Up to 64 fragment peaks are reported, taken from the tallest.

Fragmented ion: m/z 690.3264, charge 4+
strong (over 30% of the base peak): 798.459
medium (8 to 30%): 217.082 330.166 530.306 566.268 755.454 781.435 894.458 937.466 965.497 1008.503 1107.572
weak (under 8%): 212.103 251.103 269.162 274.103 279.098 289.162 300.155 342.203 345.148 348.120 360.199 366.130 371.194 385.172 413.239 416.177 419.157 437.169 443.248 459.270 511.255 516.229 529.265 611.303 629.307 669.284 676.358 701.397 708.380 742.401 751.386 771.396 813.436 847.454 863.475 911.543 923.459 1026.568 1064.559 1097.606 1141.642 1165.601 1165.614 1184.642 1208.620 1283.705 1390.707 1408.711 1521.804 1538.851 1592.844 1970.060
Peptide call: YDSAPATDGSGTALGWTVAWK[+57.0215]NNYR
Match probability: 0.40
Next best: nothing close
Peak annotations: 566.268 -> y(4), 751.386 -> y(5), 937.466 -> y(6), 1008.503 -> y(7), 1107.572 -> y(8), 1208.620 -> y(9), 279.098 -> b(2), 366.130 -> b(3), 437.169 -> b(4), 348.120 -> b(3)-H2O, 419.157 -> b(4)-H2O, 251.103 -> a(2)

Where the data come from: Sample: Pseudomonas aeruginosa BWHPSA046. Recorded for this sample: strain: PAO1; material: total cell lysate; extract: streptavidin enrichment of desthiobiotin-clicked proteins. Digestion was done with trypsin. Instrument of acquisition: Q Exactive Plus. Fragment m/z values are singly charged equivalents where a charge could be assigned, and as recorded otherwise.